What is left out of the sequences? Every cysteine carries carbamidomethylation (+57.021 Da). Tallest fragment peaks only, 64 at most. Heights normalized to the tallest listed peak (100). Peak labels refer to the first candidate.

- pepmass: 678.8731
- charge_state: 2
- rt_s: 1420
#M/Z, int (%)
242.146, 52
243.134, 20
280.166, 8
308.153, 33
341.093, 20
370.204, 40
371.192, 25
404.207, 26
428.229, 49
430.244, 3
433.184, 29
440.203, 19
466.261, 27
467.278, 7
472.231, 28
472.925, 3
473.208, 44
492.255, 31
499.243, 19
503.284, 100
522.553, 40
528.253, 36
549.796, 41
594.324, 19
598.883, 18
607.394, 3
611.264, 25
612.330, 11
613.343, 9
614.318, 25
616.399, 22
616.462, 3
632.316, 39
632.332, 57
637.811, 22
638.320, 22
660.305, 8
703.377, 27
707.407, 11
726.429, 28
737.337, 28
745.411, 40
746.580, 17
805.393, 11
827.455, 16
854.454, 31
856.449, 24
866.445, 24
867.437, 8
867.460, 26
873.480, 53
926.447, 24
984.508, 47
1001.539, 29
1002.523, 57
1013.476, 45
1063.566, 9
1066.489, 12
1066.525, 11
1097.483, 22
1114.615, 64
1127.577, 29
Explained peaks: 404.207 [y3 +EQK] | 503.284 [y4 +V] | 632.332 [y5 +E] | 745.411 [y6 +L] | 873.480 [y7 +Q] | 1001.539 [y8 +Q] | 1114.615 [y9 +I] | 243.134 [b2 +EL] | 612.330 [b5 +IQQ] | 854.454 [b7 +LE] | 614.318 [y5-H2O] | 308.153 [y5-NH3 2+] | 856.449 [y7-NH3] | 428.229 [y7-H2O 2+] | 984.508 [y8-NH3] | 492.255 [y8-H2O 2+] | 466.261 [b4-H2O] | 594.324 [b5-H2O] | 707.407 [b6-H2O] | 371.192 [int. QLE]
Suggested sequence: ELIQQLEVEQK
Est. probability: 0.99
Mods: none; Monoisotopic mass: 1355.7296 Da; Mass error: +1.5 ppm; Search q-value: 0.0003; Observed mass: 1355.732 Da

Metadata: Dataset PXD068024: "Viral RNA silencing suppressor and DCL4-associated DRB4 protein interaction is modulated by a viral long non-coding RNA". organism=Nicotiana benthamiana. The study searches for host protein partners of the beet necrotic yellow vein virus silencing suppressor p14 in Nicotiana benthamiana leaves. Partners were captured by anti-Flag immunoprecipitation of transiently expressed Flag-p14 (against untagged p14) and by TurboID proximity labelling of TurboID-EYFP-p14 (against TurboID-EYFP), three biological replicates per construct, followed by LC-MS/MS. Conditions of this sample: material: leaf; treatment: TurboID-EYFP-p14 (bait); extract: streptavidin enrichment of biotinylated proteins; dose: 200 µM biotin; time: 40 h post-infiltration plus 6 h biotin; method: timsTOF Pro 2, DDA. Proteins were proteolysed with trypsin.